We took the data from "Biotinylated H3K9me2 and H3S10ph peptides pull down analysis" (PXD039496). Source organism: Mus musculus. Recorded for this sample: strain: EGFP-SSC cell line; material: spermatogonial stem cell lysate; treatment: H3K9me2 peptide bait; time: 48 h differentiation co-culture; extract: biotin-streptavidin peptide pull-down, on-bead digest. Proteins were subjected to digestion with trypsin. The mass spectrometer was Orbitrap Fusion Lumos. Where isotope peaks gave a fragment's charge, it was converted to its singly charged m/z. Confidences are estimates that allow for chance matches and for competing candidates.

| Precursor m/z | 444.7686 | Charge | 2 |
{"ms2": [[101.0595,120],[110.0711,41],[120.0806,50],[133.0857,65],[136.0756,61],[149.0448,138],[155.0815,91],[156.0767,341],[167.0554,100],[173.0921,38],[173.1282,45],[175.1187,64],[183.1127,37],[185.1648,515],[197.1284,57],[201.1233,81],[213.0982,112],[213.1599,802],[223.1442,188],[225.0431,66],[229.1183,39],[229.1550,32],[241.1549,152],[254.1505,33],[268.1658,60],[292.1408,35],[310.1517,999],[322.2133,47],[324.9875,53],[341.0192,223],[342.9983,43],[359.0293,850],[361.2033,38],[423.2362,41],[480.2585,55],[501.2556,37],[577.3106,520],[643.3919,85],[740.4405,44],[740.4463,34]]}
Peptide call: VLVPGIPGH
Probability: 99%
Mods: none
Explained intensity: 58%
Bond coverage: 7 of 8
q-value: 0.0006
From protein: WD repeat-containing protein 43 (Wdr43, Q6ZQL4)
Protein positions: 402-410
Specificity: one end was not made by the enzyme
Assignments: 310.1517 (y3), 213.1599 (b2), 577.3106 (y6), 185.1648 (a2), 156.0767 (y1), 213.0982 (y2), 155.0815 (int PG), 268.1658 (int PGI), 197.1284 (int VP), 480.2585 (y5), 423.2362 (y4), 110.0711 (Imm-H), 292.1408 (y3-H2O), 254.1505 (int VPG)